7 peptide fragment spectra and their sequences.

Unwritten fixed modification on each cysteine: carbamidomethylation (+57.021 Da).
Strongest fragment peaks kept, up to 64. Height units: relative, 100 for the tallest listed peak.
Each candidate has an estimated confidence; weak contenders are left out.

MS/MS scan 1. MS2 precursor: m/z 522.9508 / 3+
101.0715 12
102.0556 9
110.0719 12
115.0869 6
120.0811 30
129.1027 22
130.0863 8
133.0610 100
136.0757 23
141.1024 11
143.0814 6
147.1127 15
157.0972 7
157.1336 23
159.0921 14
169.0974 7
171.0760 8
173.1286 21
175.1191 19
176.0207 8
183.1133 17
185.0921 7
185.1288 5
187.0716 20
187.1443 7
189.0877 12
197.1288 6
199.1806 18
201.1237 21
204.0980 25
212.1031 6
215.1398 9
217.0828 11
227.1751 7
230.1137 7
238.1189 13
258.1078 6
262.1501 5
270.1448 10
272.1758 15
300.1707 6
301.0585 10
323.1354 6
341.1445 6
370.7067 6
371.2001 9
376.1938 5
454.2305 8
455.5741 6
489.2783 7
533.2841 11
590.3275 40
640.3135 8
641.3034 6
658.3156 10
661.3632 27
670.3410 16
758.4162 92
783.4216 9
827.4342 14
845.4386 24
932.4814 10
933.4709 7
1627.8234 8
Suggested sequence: AIQELTQIHGFGPR
Probability: 90%
Next best: none
Matched intensity: 17%; From protein: DNA polymerase (Tb05.26K5.520, D6XGL4); Residues: 97-110; Order taken from the database: A1-I2, Q3-Q7, G10-G12
Fragment matches:
101.0715 12 imm(Q)
102.0556 9 imm(E)
110.0719 12 imm(H)
115.0869 6 ?
120.0811 30 imm(F)
129.1027 22 ?
130.0863 8 ?
133.0610 100 ?
136.0757 23 ?
141.1024 11 ?
143.0814 6 ?
147.1127 15 ?
157.0972 7 ?
157.1336 23 a2+
159.0921 14 ?
169.0974 7 ?
171.0760 8 ?
173.1286 21 ?
175.1191 19 y1+
176.0207 8 ?
183.1133 17 ?
185.0921 7 ?
185.1288 5 b2+
187.0716 20 ?
187.1443 7 ?
189.0877 12 ?
197.1288 6 ?
199.1806 18 ?
201.1237 21 ?
204.0980 25 ?
212.1031 6 ?
215.1398 9 ?
217.0828 11 ?
227.1751 7 ?
230.1137 7 ?
238.1189 13 ?
258.1078 6 ?
262.1501 5 ?
270.1448 10 ?
272.1758 15 y2+
300.1707 6 ?
301.0585 10 ?
323.1354 6 ?
341.1445 6 ?
370.7067 6 ?
371.2001 9 ?
376.1938 5 ?
454.2305 8 ?
455.5741 6 ?
489.2783 7 ?
533.2841 11 y5+
590.3275 40 ?
640.3135 8 ?
641.3034 6 ?
658.3156 10 ?
661.3632 27 ?
670.3410 16 y6+
758.4162 92 ?
783.4216 9 y7+
827.4342 14 ?
845.4386 24 ?
932.4814 10 ?
933.4709 7 ?
1627.8234 8 ?

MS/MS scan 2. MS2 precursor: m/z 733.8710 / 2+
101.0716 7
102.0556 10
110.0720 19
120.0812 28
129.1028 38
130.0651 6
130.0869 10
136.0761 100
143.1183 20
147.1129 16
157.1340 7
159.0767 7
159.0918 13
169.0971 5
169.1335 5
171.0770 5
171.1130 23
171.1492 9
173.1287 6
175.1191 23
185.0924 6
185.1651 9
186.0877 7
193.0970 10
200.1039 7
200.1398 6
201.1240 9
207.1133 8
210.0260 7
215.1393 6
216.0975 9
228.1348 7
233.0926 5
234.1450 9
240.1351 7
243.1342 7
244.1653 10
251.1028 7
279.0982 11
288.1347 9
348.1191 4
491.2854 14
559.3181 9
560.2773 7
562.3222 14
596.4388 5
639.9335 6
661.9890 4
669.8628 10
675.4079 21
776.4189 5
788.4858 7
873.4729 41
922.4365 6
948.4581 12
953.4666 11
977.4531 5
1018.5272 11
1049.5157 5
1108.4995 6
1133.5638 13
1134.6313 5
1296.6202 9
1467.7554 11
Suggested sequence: VAYDDDILAGTVSK
Probability: 99%
Next best: none
Matched intensity: 41%; From protein: Clu domain-containing protein (Tb08.4A8.470, Q57UX4); Residues: 401-414; Order taken from the database: V1-A2, G10-V12
Fragment matches:
101.0716 7 ?
102.0556 10 ?
110.0720 19 ?
120.0812 28 ?
129.1028 38 y1-H2O+
130.0651 6 ?
130.0869 10 y1-NH3+
136.0761 100 imm(Y)
143.1183 20 a2+
147.1129 16 y1+
157.1340 7 ?
159.0767 7 ?
159.0918 13 ?
169.0971 5 ?
169.1335 5 ?
171.0770 5 ?
171.1130 23 b2+
171.1492 9 ?
173.1287 6 ?
175.1191 23 ?
185.0924 6 ?
185.1651 9 ?
186.0877 7 ?
193.0970 10 ?
200.1039 7 ?
200.1398 6 ?
201.1240 9 ?
207.1133 8 ?
210.0260 7 ?
215.1393 6 ?
216.0975 9 ?
228.1348 7 ?
233.0926 5 ?
234.1450 9 y2+
240.1351 7 ?
243.1342 7 ?
244.1653 10 ?
251.1028 7 ?
279.0982 11 ?
288.1347 9 ?
348.1191 4 ?
491.2854 14 y5+
559.3181 9 ?
560.2773 7 ?
562.3222 14 y6+
596.4388 5 ?
639.9335 6 ?
661.9890 4 ?
669.8628 10 ?
675.4079 21 y7+
776.4189 5 ?
788.4858 7 y8+
873.4729 41 ?
922.4365 6 ?
948.4581 12 ?
953.4666 11 ?
977.4531 5 ?
1018.5272 11 y10+
1049.5157 5 ?
1108.4995 6 ?
1133.5638 13 y11+
1134.6313 5 ?
1296.6202 9 y12+
1467.7554 11 ?

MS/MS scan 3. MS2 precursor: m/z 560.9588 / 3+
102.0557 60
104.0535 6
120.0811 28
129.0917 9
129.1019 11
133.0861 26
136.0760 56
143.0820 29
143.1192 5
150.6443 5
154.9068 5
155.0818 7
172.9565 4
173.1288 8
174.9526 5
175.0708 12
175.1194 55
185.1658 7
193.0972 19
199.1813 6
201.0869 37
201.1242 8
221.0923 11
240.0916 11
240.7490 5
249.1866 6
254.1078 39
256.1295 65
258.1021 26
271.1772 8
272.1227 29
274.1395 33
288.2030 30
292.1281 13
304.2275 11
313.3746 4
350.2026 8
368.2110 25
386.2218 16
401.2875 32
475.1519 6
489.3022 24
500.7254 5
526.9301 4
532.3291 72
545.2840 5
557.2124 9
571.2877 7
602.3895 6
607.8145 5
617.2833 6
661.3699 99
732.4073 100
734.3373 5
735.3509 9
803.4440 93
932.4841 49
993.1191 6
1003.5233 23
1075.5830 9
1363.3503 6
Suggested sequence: SSVLGYAAEAAEMILR
Probability: 99%
Next best: none
Matched intensity: 70%; From protein: CCT-beta (Tb11.42.0003, Q386W9); Residues: 500-515; Order taken from the database: L4-A7
Fragment matches:
102.0557 60 imm(E)
104.0535 6 imm(M)
120.0811 28 ?
129.0917 9 ?
129.1019 11 ?
133.0861 26 ?
136.0760 56 imm(Y)
143.0820 29 int(AA)
143.1192 5 ?
150.6443 5 ?
154.9068 5 ?
155.0818 7 ?
172.9565 4 ?
173.1288 8 ?
174.9526 5 ?
175.0708 12 b2+
175.1194 55 y1+
185.1658 7 ?
193.0972 19 int(GY-CO)
199.1813 6 ?
201.0869 37 int(AE)
201.1242 8 ?
221.0923 11 int(GY)
240.0916 11 ?
240.7490 5 ?
249.1866 6 ?
254.1078 39 ?
256.1295 65 b3-H2O+
258.1021 26 ?
271.1772 8 y2-NH3+
272.1227 29 int(AAE)
274.1395 33 b3+
288.2030 30 y2+
292.1281 13 int(GYA)
304.2275 11 ?
313.3746 4 ?
350.2026 8 ?
368.2110 25 ?
386.2218 16 ?
401.2875 32 y3+
475.1519 6 ?
489.3022 24 ?
500.7254 5 ?
526.9301 4 ?
532.3291 72 y4+
545.2840 5 ?
557.2124 9 ?
571.2877 7 ?
602.3895 6 ?
607.8145 5 ?
617.2833 6 ?
661.3699 99 y5+
732.4073 100 y6+
734.3373 5 ?
735.3509 9 ?
803.4440 93 y7+
932.4841 49 y8+
993.1191 6 ?
1003.5233 23 y9+
1075.5830 9 ?
1363.3503 6 ?

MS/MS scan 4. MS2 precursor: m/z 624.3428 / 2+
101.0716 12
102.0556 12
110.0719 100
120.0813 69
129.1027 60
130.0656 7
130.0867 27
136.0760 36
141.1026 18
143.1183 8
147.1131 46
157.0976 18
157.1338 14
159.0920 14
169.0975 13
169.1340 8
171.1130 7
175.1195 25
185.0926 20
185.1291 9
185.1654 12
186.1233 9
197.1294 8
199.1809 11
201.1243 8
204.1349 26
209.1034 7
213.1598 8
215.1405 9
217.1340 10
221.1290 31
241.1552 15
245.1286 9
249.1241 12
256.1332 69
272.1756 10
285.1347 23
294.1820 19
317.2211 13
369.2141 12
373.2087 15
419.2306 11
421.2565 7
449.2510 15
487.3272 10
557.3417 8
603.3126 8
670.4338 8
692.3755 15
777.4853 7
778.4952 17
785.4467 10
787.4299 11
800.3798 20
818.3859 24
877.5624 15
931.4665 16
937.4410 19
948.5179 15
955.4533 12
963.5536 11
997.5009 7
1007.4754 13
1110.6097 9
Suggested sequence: HFDTFLGLLGK
Probability: 99%
Next best: none
Matched intensity: 41%; From protein: Oxidoreductase, putative (Tb07.30D13.370, Q57TX8); Residues: 229-239; Order taken from the database: D3-L6
Fragment matches:
101.0716 12 ?
102.0556 12 ?
110.0719 100 imm(H)
120.0813 69 imm(F)
129.1027 60 y1-H2O+
130.0656 7 ?
130.0867 27 y1-NH3+
136.0760 36 ?
141.1026 18 ?
143.1183 8 ?
147.1131 46 y1+
157.0976 18 ?
157.1338 14 ?
159.0920 14 ?
169.0975 13 ?
169.1340 8 ?
171.1130 7 ?
175.1195 25 ?
185.0926 20 ?
185.1291 9 ?
185.1654 12 ?
186.1233 9 y2-H2O+
197.1294 8 ?
199.1809 11 ?
201.1243 8 ?
204.1349 26 y2+
209.1034 7 ?
213.1598 8 ?
215.1405 9 ?
217.1340 10 ?
221.1290 31 ?
241.1552 15 ?
245.1286 9 ?
249.1241 12 ?
256.1332 69 ?
272.1756 10 ?
285.1347 23 b2+
294.1820 19 ?
317.2211 13 y3+
369.2141 12 ?
373.2087 15 ?
419.2306 11 int(TFLG)
421.2565 7 ?
449.2510 15 ?
487.3272 10 y5+
557.3417 8 ?
603.3126 8 ?
670.4338 8 ?
692.3755 15 ?
777.4853 7 ?
778.4952 17 ?
785.4467 10 ?
787.4299 11 ?
800.3798 20 b7-H2O+
818.3859 24 b7+
877.5624 15 ?
931.4665 16 b8+
937.4410 19 ?
948.5179 15 ?
955.4533 12 ?
963.5536 11 y9+
997.5009 7 ?
1007.4754 13 ?
1110.6097 9 y10+

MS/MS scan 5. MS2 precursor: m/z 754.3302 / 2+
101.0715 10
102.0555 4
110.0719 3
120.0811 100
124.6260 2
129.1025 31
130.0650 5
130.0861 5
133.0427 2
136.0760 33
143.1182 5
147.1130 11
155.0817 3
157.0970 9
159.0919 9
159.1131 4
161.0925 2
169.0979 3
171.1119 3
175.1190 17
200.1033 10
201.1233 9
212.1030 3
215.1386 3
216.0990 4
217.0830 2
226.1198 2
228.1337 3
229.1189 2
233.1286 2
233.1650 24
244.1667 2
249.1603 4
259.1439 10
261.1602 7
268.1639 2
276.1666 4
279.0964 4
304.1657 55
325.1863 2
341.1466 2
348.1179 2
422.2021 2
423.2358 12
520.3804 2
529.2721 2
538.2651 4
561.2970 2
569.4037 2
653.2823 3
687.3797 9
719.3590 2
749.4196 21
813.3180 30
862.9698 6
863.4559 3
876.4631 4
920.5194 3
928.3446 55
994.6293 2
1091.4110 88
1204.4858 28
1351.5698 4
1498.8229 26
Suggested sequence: GVFLYDCDDFTR
Probability: 99%
Next best: none
Matched intensity: 71%; From protein: EF-hand domain-containing family member C2 (Tb05.26K5.190, Q57ZX1); Residues: 374-385; Order taken from the database: G1-V2
Fragment matches:
101.0715 10 ?
102.0555 4 ?
110.0719 3 ?
120.0811 100 imm(F)
124.6260 2 ?
129.1025 31 a2+
130.0650 5 ?
130.0861 5 ?
133.0427 2 imm(C(cam))
136.0760 33 imm(Y)
143.1182 5 ?
147.1130 11 ?
155.0817 3 ?
157.0970 9 b2+
159.0919 9 ?
159.1131 4 ?
161.0925 2 ?
169.0979 3 ?
171.1119 3 ?
175.1190 17 y1+
200.1033 10 ?
201.1233 9 ?
212.1030 3 ?
215.1386 3 ?
216.0990 4 ?
217.0830 2 ?
226.1198 2 ?
228.1337 3 ?
229.1189 2 ?
233.1286 2 ?
233.1650 24 int(FL-CO)
244.1667 2 ?
249.1603 4 ?
259.1439 10 y2-NH3+
261.1602 7 int(FL)
268.1639 2 ?
276.1666 4 y2+
279.0964 4 int(YD)
304.1657 55 b3+
325.1863 2 ?
341.1466 2 ?
348.1179 2 ?
422.2021 2 ?
423.2358 12 y3+
520.3804 2 ?
529.2721 2 ?
538.2651 4 y4+
561.2970 2 ?
569.4037 2 ?
653.2823 3 y5+
687.3797 9 ?
719.3590 2 ?
749.4196 21 ?
813.3180 30 y6+
862.9698 6 ?
863.4559 3 ?
876.4631 4 ?
920.5194 3 ?
928.3446 55 y7+
994.6293 2 ?
1091.4110 88 y8+
1204.4858 28 y9+
1351.5698 4 y10+
1498.8229 26 ?

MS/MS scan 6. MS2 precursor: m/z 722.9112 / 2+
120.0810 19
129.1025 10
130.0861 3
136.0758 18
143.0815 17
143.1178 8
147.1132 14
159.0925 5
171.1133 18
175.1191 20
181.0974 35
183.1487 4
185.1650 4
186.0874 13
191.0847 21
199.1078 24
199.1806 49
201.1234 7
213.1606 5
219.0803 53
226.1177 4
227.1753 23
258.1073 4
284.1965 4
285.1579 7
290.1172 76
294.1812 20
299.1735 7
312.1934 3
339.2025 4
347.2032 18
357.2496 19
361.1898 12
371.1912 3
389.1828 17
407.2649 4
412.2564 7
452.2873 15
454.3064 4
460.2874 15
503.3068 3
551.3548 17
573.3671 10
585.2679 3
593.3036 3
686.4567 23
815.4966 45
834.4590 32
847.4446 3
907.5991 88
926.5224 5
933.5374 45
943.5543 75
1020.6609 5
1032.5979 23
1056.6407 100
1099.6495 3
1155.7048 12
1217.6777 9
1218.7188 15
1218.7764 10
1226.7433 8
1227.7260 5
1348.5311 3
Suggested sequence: SMAVLQELIIATR
Probability: 99%
Next best: none
Matched intensity: 55%; From protein: pyridoxal kinase (Tb06.5F5.240, D6XI07); Residues: 251-263; Order taken from the database: S1-M2, A11-T12
Fragment matches:
120.0810 19 ?
129.1025 10 ?
130.0861 3 ?
136.0758 18 ?
143.0815 17 ?
143.1178 8 int(AV-CO)
147.1132 14 ?
159.0925 5 ?
171.1133 18 int(AV)
175.1191 20 y1+
181.0974 35 ?
183.1487 4 ?
185.1650 4 int(VL-CO)
186.0874 13 ?
191.0847 21 a2+
199.1078 24 ?
199.1806 49 int(LI-CO)
201.1234 7 ?
213.1606 5 int(VL)
219.0803 53 b2+
226.1177 4 ?
227.1753 23 int(LI)
258.1073 4 int(QE)
284.1965 4 int(AVL)
285.1579 7 ?
290.1172 76 b3+
294.1812 20 ?
299.1735 7 ?
312.1934 3 ?
339.2025 4 ?
347.2032 18 y3+
357.2496 19 ?
361.1898 12 a4+
371.1912 3 int(LQE)
389.1828 17 b4+
407.2649 4 ?
412.2564 7 int(AVLQ)
452.2873 15 ?
454.3064 4 ?
460.2874 15 y4+
503.3068 3 ?
551.3548 17 ?
573.3671 10 y5+
585.2679 3 ?
593.3036 3 ?
686.4567 23 y6+
815.4966 45 y7+
834.4590 32 ?
847.4446 3 ?
907.5991 88 ?
926.5224 5 y8-NH3+
933.5374 45 ?
943.5543 75 y8+
1020.6609 5 ?
1032.5979 23 ?
1056.6407 100 y9+
1099.6495 3 ?
1155.7048 12 y10+
1217.6777 9 ?
1218.7188 15 ?
1218.7764 10 ?
1226.7433 8 y11+
1227.7260 5 ?
1348.5311 3 ?

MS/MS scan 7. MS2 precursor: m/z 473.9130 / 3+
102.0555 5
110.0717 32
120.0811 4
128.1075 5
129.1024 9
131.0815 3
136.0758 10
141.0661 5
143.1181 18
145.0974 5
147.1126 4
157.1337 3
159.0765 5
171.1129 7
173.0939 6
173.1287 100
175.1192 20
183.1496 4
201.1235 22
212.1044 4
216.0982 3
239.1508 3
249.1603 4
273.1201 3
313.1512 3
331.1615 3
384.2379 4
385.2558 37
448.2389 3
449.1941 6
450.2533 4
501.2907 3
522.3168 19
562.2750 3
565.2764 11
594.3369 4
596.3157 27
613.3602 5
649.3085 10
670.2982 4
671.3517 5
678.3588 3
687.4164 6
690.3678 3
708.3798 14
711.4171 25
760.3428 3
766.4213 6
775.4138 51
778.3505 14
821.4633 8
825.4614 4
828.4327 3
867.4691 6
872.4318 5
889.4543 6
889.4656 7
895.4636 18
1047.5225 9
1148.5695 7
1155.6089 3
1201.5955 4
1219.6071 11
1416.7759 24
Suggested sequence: SIATGTNPIDM[Oxidation]KR
Probability: 99%
Next best: none
Matched intensity: 44%; From protein: Chaperonin HSP60, mitochondrial (HSP60, Q37683); Residues: 113-125; Order taken from the database: S1-I2, G5-T6, M11-K12
Fragment matches:
102.0555 5 ?
110.0717 32 ?
120.0811 4 ?
128.1075 5 ?
129.1024 9 ?
131.0815 3 ?
136.0758 10 ?
141.0661 5 ?
143.1181 18 ?
145.0974 5 ?
147.1126 4 ?
157.1337 3 ?
159.0765 5 ?
171.1129 7 ?
173.0939 6 ?
173.1287 100 a2+
175.1192 20 y1+
183.1496 4 ?
201.1235 22 b2+
212.1044 4 ?
216.0982 3 ?
239.1508 3 ?
249.1603 4 ?
273.1201 3 int(GTN)
313.1512 3 int(TNP)
331.1615 3 int(ATGT)
384.2379 4 ?
385.2558 37 ?
448.2389 3 ?
449.1941 6 ?
450.2533 4 y3+
501.2907 3 ?
522.3168 19 ?
562.2750 3 ?
565.2764 11 y4+
594.3369 4 ?
596.3157 27 ?
613.3602 5 ?
649.3085 10 ?
670.2982 4 ?
671.3517 5 ?
678.3588 3 y5+
687.4164 6 ?
690.3678 3 ?
708.3798 14 ?
711.4171 25 y6-CH4SO+
760.3428 3 ?
766.4213 6 ?
775.4138 51 y6+
778.3505 14 ?
821.4633 8 ?
825.4614 4 y7-CH4SO+
828.4327 3 ?
867.4691 6 ?
872.4318 5 y7-NH3+
889.4543 6 y7+
889.4656 7 ?
895.4636 18 ?
1047.5225 9 y9+
1148.5695 7 y10+
1155.6089 3 y11-CH4SO+
1201.5955 4 y11-H2O+
1219.6071 11 y11+
1416.7759 24 ?

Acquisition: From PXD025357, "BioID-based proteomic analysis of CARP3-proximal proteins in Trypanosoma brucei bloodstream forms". The sample analysed here came from Trypanosoma brucei. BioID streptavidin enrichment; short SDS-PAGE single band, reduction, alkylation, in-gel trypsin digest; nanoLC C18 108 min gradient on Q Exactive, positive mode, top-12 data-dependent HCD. Digest: trypsin. Measured on Q Exactive. These are deconvoluted peaks, so an ion of higher charge, the precursor included, can appear at its 1+ m/z.